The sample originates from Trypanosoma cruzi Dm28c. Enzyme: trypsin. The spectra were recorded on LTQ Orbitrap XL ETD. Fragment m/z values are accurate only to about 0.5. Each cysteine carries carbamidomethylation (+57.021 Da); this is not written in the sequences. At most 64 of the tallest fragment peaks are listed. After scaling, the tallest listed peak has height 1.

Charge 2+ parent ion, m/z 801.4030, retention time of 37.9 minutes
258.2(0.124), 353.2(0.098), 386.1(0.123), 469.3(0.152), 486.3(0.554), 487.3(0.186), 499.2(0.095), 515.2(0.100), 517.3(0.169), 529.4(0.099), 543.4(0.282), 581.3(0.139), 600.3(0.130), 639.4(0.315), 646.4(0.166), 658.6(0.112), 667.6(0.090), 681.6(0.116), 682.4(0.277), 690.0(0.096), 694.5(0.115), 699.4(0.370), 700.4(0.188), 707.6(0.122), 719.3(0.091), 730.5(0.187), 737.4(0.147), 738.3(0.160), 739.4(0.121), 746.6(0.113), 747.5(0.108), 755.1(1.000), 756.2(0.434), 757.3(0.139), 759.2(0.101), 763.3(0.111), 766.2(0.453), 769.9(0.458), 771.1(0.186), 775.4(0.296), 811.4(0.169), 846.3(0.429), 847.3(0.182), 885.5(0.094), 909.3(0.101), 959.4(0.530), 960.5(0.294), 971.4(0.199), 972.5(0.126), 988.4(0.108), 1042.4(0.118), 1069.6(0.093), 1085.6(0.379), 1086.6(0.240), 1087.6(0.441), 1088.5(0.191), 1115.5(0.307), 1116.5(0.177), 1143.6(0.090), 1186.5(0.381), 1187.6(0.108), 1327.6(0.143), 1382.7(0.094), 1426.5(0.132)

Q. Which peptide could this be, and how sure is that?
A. AAENEKLAEELEQK (confidence 99%)

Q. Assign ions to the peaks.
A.
517.3	y4
646.4	y5
775.4	y6
846.3	y7
959.4	y8
1087.6	y9
730.5	y12²⁺
766.2	y13²⁺
386.1	b4
515.2	b5
1085.6	b10
543.4	b10²⁺
1327.6	b12
1069.6	y9-H2O
738.3	b7-H2O
847.3	y7 iso1
960.5	y8 iso1
1086.6	b10 iso1
1088.5	y9 iso1